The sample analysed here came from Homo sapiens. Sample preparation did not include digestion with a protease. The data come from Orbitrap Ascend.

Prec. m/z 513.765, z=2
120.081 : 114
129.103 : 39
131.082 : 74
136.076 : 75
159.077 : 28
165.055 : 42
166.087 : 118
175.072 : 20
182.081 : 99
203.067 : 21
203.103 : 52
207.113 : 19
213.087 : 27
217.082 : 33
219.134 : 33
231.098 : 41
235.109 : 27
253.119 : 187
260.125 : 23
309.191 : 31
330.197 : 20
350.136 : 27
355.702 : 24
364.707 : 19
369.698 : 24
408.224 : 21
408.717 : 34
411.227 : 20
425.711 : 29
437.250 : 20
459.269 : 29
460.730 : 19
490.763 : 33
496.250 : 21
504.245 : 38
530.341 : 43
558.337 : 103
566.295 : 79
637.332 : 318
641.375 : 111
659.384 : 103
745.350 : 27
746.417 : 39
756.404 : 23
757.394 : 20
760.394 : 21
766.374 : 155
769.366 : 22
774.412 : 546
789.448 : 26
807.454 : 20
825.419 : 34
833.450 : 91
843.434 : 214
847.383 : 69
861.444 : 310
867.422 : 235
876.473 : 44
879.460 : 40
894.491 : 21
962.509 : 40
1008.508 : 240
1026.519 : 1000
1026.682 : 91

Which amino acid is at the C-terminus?
Phenylalanine [F].

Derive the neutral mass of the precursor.
1025.515 Da, i.e. (m/z − 1.00728) × 2.

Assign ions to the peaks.
166.087 → y1
253.119 → y2
459.269 → b4
558.337 → b5
659.384 → b6
330.197 → b6^2
774.412 → b7
861.444 → b8
235.109 → y2-18
350.136 → y3-18
641.375 → b6-18
756.404 → b7-18
843.434 → b8-18
530.341 → a5
746.417 → a7
833.450 → a8
1026.519 → p
120.081 → immonium F

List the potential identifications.
RKSSVTDSF (prob. 99%)
Probable second peptide in the scan: SATEAERVY [z=2] - b2 159.077, y1 182.081, b3 260.125, y3 437.250, y4 566.295, y5 637.332, b7 745.350, y6 766.374, y7 867.422